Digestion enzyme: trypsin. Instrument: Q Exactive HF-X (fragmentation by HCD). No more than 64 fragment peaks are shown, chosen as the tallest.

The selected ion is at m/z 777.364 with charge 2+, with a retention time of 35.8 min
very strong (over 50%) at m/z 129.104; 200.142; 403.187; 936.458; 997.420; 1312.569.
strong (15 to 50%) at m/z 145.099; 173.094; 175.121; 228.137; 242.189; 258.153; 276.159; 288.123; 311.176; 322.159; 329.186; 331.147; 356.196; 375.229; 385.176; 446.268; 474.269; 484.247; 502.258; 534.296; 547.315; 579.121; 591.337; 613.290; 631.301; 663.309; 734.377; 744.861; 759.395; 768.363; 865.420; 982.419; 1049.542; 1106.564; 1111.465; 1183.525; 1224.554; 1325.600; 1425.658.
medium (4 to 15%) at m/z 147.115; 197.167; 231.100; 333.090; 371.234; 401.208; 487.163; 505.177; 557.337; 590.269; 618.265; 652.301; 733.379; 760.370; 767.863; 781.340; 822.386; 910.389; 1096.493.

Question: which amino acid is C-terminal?
K, that is, lysine.

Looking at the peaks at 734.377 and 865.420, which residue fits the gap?
Taking the difference yields 131.043, in agreement with methionine (M), residue mass 131.040.

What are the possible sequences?
TADC(cam)GIAMAEGSTAAK (prob. 99%)

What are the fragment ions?
ion	m/z
y10	936.458
y1-H2O	129.104
y2-H2O	200.142
y9	865.420
y8	734.377
y12	1106.564
b2	173.094
y6	534.296
a2	145.099
b3	288.123
internal C(cam)GI	331.147
y11	1049.542
b5	505.177
internal DC(cam)G	333.090
b6	618.265
y1	147.115
a6	590.269
b5-H2O	487.163